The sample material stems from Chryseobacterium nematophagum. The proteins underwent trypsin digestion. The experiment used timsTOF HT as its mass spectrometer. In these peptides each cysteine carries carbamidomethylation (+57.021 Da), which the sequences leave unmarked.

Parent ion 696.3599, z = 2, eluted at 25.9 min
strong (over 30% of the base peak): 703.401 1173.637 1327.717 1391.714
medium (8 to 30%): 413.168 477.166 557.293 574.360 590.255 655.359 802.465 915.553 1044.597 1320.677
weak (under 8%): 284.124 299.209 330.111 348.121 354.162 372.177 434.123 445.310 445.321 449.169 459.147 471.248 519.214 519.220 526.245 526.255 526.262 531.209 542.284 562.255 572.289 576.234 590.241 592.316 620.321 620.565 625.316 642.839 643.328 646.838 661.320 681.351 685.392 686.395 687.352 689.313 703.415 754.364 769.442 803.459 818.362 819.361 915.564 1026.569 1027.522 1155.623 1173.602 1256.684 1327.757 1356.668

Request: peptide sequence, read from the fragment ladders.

From precursor m/z 696.3599 and charge 2+, the neutral mass comes to 1390.705 Da.

y-ion series, C-terminus onward, starting at 19.018 (water plus a proton):
y? 445.310: +426.292 = unidentified residues
y? 574.360: +129.050 = E
y? 703.401: +129.041 = E
y? 802.465: +99.064 = V
y? 915.553: +113.088 = L/I
y? 1044.597: +129.044 = E
y? 1173.637: +129.040 = E
y? 1320.677: +147.040 = M(+15.99)
Mass difference, last y ion to MH+: 71.04 = A

From the N-terminus, the b series, with one proton (1.007) as its origin:
b? 348.121: +347.114 = unidentified residues
b? 477.166: +129.045 = E
b? 590.255: +113.089 = L/I
b? 689.313: +99.058 = V
b? 818.362: +129.049 = E

So far the sequence reads AM(ox)EELVEE<gap 426.292>, with masses in place of the unread parts. Mass does not tell L from I, so L stands for either.

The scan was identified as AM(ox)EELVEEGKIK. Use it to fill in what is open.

426.292 = GKIK (calculated 426.295)
The whole peptide comes to 1390.701 Da, against 1390.705 measured.

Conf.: very strong
Ion assignments: y4+ 445.310; y5+ 574.360; y6+ 703.401; y7+ 802.465; y8+ 915.553; y9+ 1044.597; y10+ 1173.637; y11+ 1320.677; b3+ 348.121; b4+ 477.166; b5+ 590.255; b6+ 689.313; b7+ 818.362; y6-H2O+ 685.392; y9-H2O+ 1026.569; y10-H2O+ 1155.623; b3-CH4SO+ 284.124; b3-H2O+ 330.111; b4-CH4SO+ 413.168; b5-CH4SO+ 526.255; b6-CH4SO+ 625.316; b7-CH4SO+ 754.364; a4+ 449.169; a5+ 562.255; a6+ 661.320; parent-H2O++ 687.352; parent+ 1391.714; int(GKI) 299.209; int(EEL) 372.177; int(EELV) 471.248; int(M(ox)EEL) 519.214; b7+ 13C 819.361